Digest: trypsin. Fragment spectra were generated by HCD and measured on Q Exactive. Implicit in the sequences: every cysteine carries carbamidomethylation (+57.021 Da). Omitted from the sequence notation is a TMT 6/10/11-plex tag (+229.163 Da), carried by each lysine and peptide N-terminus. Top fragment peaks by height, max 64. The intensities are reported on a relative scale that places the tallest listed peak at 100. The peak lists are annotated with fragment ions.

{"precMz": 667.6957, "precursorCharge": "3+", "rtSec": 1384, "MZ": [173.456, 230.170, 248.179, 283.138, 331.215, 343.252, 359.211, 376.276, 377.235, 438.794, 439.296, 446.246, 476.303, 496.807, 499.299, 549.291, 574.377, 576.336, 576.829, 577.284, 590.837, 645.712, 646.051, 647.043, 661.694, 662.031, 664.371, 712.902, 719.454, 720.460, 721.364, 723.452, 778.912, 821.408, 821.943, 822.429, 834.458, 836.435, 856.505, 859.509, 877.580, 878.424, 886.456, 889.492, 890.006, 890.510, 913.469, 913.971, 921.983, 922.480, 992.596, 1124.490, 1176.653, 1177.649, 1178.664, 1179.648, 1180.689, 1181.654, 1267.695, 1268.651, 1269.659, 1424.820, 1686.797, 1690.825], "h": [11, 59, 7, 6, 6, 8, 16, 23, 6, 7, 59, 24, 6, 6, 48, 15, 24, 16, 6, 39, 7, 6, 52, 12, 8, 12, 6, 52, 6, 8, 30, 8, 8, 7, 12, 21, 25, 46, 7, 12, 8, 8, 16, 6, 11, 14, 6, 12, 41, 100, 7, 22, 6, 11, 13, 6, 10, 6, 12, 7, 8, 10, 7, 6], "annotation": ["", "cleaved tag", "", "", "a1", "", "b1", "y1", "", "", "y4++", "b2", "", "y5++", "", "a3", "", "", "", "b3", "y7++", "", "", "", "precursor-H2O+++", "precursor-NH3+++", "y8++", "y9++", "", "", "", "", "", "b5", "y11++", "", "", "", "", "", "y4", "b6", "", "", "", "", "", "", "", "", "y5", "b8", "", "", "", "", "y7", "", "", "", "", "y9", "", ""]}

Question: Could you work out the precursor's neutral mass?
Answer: The calculation (m/z − 1.00728) × 3 returns 2000.065 Da.

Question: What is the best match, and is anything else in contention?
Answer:
#1 ESMPFGMDSGKK (confident)